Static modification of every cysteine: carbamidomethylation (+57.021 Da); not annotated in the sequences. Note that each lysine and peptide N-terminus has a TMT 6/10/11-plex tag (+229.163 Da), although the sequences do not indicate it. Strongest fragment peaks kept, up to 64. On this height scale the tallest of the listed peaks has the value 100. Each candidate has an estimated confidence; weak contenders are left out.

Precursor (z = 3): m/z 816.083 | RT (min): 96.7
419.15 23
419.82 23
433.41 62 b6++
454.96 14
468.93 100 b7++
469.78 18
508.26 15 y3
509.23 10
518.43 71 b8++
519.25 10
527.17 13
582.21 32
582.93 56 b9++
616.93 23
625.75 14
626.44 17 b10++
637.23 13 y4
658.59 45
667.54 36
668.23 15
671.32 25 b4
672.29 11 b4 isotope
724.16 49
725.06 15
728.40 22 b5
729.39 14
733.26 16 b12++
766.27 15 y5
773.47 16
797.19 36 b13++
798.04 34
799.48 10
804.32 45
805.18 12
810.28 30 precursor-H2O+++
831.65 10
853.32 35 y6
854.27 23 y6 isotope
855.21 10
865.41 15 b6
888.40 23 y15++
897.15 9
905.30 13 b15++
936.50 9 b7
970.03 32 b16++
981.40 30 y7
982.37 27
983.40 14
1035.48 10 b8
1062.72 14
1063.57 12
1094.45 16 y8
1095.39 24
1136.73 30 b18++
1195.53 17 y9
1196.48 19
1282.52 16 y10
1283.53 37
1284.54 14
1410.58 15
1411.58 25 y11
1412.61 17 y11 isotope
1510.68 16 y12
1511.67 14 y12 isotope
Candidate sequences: {"AQLEGHAVQ[Deamidated]STLQSEEWFR": "50%", "AQLEGHAVQSTLQ[Deamidated]SEEWFR": "30%", "AQLEGHAVQSTLQSEEWFR with an M+1 precursor": "5%"}
Source protein: Neurofilament heavy polypeptide (NEFH, P12036)
Organism: Homo sapiens

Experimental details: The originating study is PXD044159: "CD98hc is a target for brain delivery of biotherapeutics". Species sampled: Homo sapiens. The protein sample was treated with trypsin for digestion. Acquired on Orbitrap Fusion with CID. MS2 resolution: low (0.5 m/z tolerance).